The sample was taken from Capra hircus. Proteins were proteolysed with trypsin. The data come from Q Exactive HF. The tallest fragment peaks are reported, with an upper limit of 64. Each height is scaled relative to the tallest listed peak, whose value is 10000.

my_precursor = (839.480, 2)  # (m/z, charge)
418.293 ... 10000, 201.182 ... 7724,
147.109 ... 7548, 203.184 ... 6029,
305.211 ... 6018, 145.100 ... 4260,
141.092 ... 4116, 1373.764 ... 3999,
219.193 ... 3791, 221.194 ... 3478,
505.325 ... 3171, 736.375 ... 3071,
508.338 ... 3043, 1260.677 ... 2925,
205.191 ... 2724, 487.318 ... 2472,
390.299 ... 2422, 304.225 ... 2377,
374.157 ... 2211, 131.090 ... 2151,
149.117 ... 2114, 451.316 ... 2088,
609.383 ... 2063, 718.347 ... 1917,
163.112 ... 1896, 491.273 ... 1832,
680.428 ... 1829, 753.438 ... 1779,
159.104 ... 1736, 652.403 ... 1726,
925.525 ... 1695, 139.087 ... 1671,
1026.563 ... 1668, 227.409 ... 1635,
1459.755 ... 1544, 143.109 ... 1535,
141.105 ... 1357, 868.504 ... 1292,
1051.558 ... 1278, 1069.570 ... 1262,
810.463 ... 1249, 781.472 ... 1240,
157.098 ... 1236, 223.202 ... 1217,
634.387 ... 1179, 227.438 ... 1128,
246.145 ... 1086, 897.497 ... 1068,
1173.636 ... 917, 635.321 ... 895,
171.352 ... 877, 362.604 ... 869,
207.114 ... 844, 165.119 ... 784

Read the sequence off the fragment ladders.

The 2+ precursor ion, m/z 839.480, has neutral mass 1676.945 Da.

y series, C-terminal end first, starting from the mass of water plus a proton (19.018):
y1 451.316: +432.298 = K(+304.21)
y2 508.338: +57.022 = G
y3 609.383: +101.045 = T
y4 680.428: +71.045 = A
y5 781.472: +101.044 = T
y6 868.504: +87.032 = S
y7 925.525: +57.021 = G
y8 1026.563: +101.038 = T
y9 1173.636: +147.073 = F
y10 1260.677: +87.041 = S
Beyond the last y ion, up to the whole peptide (MH+): 417.28 = L/I with the terminal +304.21

b ions: N-terminus first, starting mass one proton (1.007):
b1 418.293: +417.286 = L/I with the terminal +304.21
b2 505.325: +87.032 = S
b3 652.403: +147.078 = F
b4 753.438: +101.035 = T
b5 810.463: +57.025 = G
b6 897.497: +87.034 = S
b8 1069.570: +172.073 = possibly A + T
From the last b ion to the whole peptide (MH+ - H2O): 590.37 = a stretch that the mass alone does not identify

Answer: the peptide is [iTRAQ8plex]-ISFTGSTATGK[iTRAQ8plex], with calculated mass 1676.956 Da. Note that the steps do not separate L from I.

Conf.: 99%
Peak labels: 305.211: tag ion; 390.299: a1; 418.293: b1; 451.316: y1; 487.318: b2-H2O; 505.325: b2; 508.338: y2; 609.383: y3; 634.387: b3-H2O; 652.403: b3; 680.428: y4; 753.438: b4; 781.472: y5; 810.463: b5; 868.504: y6; 897.497: b6; 925.525: y7; 1026.563: y8; 1051.558: b8-H2O; 1069.570: b8; 1173.636: y9; 1260.677: y10